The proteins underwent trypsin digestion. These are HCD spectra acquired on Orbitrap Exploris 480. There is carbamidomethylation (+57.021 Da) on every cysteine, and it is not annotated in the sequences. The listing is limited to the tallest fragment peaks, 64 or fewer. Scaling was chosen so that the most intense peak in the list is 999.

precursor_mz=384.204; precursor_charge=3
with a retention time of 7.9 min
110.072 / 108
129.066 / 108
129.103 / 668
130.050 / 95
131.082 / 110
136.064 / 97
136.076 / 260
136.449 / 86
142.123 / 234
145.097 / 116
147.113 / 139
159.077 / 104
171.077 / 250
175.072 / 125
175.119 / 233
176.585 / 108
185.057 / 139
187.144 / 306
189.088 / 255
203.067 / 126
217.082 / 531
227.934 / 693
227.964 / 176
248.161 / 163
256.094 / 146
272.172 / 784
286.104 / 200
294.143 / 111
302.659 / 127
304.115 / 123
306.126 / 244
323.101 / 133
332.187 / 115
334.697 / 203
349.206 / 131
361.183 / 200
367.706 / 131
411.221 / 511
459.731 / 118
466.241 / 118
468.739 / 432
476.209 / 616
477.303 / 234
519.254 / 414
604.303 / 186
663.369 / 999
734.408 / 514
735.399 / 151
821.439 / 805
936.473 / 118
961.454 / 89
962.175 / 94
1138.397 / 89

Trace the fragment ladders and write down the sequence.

The 3+ precursor ion, m/z 384.204, has neutral mass 1149.590 Da.

y ions read from the C-terminal end; the starting point is water plus a proton (19.018):
y1 147.113: +128.095 = K
y2 248.161: +101.048 = T
y3 349.206: +101.045 = T
y4 477.303: +128.097 = K
y? 663.369: +186.066 = possibly W, or A + D, or E + G (order not shown)
y? 734.408: +71.039 = A
y? 821.439: +87.031 = S
y? 936.473: +115.034 = D
Interval from the last y ion to the full peptide (MH+): 214.12 = possibly L/I + T (order not shown)

Reading, N- to C-terminus: [214.12]DSA[186.066]KTTK (unresolved stretches are given as masses).

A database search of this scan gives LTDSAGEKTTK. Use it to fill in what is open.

LT weighs 214.132, for the gap of 214.12.
GE weighs 186.064, for the gap of 186.066.
Its calculated mass is 1149.588 Da, and the precursor gives 1149.590.

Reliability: 99%
Explained peaks:
- 129.10: y1-H2O
- 147.11: y1
- 187.14: a2
- 248.16: y2
- 286.10: TDS-H2O internal
- 304.12: TDS internal
- 332.19: y6²⁺
- 349.21: y3
- 367.71: y7²⁺
- 411.22: y8²⁺
- 459.73: y9-H2O²⁺
- 468.74: y9²⁺
- 477.30: y4
- 519.25: y10²⁺
- 663.37: y6
- 734.41: y7
- 821.44: y8
- 936.47: y9